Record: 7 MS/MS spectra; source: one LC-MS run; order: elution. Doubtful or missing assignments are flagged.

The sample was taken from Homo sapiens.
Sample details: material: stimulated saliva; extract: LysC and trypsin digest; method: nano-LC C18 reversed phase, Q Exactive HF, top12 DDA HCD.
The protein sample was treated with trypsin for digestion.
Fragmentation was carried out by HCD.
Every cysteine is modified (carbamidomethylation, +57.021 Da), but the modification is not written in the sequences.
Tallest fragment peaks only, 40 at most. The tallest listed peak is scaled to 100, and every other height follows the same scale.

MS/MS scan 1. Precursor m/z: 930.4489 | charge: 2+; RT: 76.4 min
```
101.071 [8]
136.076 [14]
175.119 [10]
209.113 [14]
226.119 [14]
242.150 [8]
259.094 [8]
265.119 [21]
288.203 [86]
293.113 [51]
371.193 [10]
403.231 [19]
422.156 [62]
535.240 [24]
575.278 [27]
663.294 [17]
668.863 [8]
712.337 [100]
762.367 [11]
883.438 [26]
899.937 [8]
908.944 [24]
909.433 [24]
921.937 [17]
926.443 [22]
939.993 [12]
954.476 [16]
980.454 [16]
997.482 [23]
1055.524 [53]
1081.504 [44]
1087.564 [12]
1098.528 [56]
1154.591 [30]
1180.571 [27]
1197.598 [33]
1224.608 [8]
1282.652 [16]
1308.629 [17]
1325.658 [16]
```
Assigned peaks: 175.119: y1, 288.203: y2, 403.231: y3, 575.278: y5, 712.337: y6, 926.443: y8, 997.482: y9, 1098.528: y10, 1197.598: y11, 1325.658: y12, 293.113: b2, 422.156: b3, 535.240: b4, 663.294: b5, 762.367: b6, 980.454: y9-NH3, 1081.504: y10-NH3, 1180.571: y11-NH3, 1308.629: y12-NH3, 265.119: a2, 921.937: precursor-NH3²⁺, 242.150: int LQ, 259.094: int EE, 371.193: int ELQ, 101.071: imm(Q), 136.076: imm(Y)
Sequence: YEELQVTAGR(cit)HGDDLR
Conf.: 99%
Other candidates: none

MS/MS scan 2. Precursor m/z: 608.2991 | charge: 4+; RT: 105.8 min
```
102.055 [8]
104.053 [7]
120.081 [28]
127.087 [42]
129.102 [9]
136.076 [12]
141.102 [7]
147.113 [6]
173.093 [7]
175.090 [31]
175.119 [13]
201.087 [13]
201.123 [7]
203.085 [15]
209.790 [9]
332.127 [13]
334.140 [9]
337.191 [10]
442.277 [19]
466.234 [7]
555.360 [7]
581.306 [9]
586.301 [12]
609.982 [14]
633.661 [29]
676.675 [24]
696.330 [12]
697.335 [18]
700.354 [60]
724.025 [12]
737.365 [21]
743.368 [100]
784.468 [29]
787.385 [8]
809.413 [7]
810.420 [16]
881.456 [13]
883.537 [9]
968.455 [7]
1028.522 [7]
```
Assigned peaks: 175.119: y1, 337.191: y6²⁺, 466.234: y8²⁺, 586.301: y15³⁺, 609.982: y16³⁺, 633.661: y17³⁺, 676.675: y18³⁺, 700.354: y19³⁺, 743.368: y20³⁺, 203.085: b2, 332.127: b3, 175.090: a2, 173.093: int EA-CO, 201.087: int EA, 102.055: imm(E), 104.053: imm(M)
Sequence: AMEAEAAGLREQLEEEAAARER
Conf.: 90%
Other candidates: none

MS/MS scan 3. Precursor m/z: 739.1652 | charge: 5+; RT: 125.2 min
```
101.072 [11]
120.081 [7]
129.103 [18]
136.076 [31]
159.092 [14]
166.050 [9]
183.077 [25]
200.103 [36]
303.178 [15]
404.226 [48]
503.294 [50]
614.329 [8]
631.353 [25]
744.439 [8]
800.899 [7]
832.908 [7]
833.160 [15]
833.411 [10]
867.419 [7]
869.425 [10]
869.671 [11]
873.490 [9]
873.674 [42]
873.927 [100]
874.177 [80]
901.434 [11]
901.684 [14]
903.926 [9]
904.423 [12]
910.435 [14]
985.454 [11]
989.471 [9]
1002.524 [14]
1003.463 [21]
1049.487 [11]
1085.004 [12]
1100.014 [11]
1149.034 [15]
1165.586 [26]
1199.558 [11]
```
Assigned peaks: 303.178: y3, 404.226: y4, 503.294: y5, 631.353: y6, 744.439: y7, 1002.524: y9, 1165.586: y10, 200.103: b2, 910.435: b16²⁺, 1085.004: b18²⁺, 1149.034: b19²⁺, 1199.558: b20²⁺, 614.329: y6-NH3, 183.077: b2-NH3, 901.434: b16-H2O²⁺, 101.072: imm(Q), 136.076: imm(Y), 159.092: imm(W)
Sequence: AQYEEIAQRSRAEAESWYQTKYEELQVTAGR isolated at M+1
Conf.: 90%
Other candidates: none

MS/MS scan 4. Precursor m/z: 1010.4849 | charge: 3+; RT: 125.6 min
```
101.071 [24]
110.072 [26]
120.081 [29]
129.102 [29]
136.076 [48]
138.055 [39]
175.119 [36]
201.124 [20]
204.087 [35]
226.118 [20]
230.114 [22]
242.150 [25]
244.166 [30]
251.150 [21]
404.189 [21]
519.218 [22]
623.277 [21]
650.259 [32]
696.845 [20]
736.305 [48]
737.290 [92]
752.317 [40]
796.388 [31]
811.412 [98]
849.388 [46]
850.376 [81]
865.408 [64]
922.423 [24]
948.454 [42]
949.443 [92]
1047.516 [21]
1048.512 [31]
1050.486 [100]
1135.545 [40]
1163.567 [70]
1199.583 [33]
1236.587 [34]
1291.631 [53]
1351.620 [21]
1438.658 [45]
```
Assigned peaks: 175.119: y1, 404.189: y3, 519.218: y4, 650.259: y5, 737.290: y6, 850.376: y7, 949.443: y8, 1048.512: y9, 1135.545: y10, 1236.587: y11, 1351.620: y12, 1438.658: y13, 251.150: b2, 623.277: b5, 752.317: b6, 865.408: b7, 922.423: b8, 1050.486: b9, 1163.567: b10, 1291.631: b11, 696.845: b12²⁺, 796.388: b14²⁺, 201.124: int LS, 230.114: int QT, 242.150: int QL, 101.071: imm(Q), 110.072: imm(H)
Sequence: HLNEEELGQLQTQASDTSVVLSMDNN(deam)R
Conf.: 80%
Other candidates: HLNEEELGQLQTQASDTSVVLSMDN(deam)NR, 10%
Too few site-determining ions to place the modification firmly.

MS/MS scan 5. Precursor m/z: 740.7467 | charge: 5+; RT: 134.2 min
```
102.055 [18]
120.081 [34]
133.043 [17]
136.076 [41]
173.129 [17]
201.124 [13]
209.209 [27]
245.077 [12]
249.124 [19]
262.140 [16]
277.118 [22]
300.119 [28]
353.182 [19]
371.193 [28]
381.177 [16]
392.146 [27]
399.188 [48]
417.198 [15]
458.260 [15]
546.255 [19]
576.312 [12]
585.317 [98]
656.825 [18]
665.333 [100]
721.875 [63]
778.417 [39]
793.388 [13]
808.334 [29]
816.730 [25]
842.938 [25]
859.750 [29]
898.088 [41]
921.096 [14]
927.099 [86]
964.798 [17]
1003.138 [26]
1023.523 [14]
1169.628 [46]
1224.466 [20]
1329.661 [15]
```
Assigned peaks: 262.140: y2, 458.260: y4, 1169.628: y10, 585.317: y10²⁺, 1329.661: y11, 665.333: y11²⁺, 721.875: y12²⁺, 778.417: y13²⁺, 842.938: y14²⁺, 816.730: y20³⁺, 859.750: y21³⁺, 898.088: y22³⁺, 927.099: y23³⁺, 964.798: y24³⁺, 1003.138: y25³⁺, 417.198: b4, 808.334: b7, 576.312: y10-H2O²⁺, 656.825: y11-NH3²⁺, 300.119: b3-H2O, 399.188: b4-H2O, 546.255: b5-H2O, 102.055: a1, 173.129: int TV-CO, 201.124: int TV, 245.077: int ED, 249.124: int FE-CO, 277.118: int FE, 392.146: int FED, 120.081: imm(F), 133.043: imm(C(cam)), 136.076: imm(Y)
Sequence: ESTVFEDLSDEAERDEYELLCPDNTRKPVDK
Conf.: 90%
Other candidates: none

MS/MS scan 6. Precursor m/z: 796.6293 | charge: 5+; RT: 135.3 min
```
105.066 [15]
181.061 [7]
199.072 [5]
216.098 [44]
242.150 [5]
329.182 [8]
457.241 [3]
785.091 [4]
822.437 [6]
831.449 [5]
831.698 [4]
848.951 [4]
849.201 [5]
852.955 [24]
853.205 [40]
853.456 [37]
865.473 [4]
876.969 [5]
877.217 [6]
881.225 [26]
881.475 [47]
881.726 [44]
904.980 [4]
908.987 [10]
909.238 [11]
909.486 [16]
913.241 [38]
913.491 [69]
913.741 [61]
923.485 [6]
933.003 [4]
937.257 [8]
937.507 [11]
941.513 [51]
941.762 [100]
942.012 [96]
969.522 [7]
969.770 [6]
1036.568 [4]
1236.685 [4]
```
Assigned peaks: 785.091: y19³⁺, 865.473: y21³⁺, 216.098: b2, 329.182: b3, 457.241: b4, 199.072: b2-NH3
Sequence: SQLQISNNRTLELQGLINDLQRERENLRQEIEK isolated at M+1
Conf.: 30%
Other candidates: none

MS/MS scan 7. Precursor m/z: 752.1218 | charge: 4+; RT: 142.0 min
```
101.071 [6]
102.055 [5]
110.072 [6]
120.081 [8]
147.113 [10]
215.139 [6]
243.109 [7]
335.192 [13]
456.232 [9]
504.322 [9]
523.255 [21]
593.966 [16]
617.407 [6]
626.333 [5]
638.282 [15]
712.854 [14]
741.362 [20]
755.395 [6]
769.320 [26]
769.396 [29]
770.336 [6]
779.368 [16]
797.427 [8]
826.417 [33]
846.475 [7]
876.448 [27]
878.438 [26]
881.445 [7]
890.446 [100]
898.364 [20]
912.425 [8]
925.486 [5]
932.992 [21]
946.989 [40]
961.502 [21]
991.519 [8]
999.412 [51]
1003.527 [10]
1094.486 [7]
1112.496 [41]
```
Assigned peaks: 147.113: y1, 335.192: y3, 523.255: y5, 638.282: y6, 769.320: y7, 898.364: y8, 999.412: y9, 1112.496: y10, 456.232: b5, 626.333: b7, 741.362: b8, 912.425: b11, 712.854: b16²⁺, 769.396: b17²⁺, 826.417: b18²⁺, 890.446: b19²⁺, 593.966: b19³⁺, 946.989: b20²⁺, 1003.527: b21²⁺, 1094.486: y10-H2O, 881.445: b19-H2O²⁺, 215.139: int LT, 243.109: int NQ, 101.071: imm(Q), 102.055: imm(E)
Sequence: ARGGNIGDGGGAADRVINQILTEMDGMSTK isolated at M+1
Conf.: 90%
Other candidates: none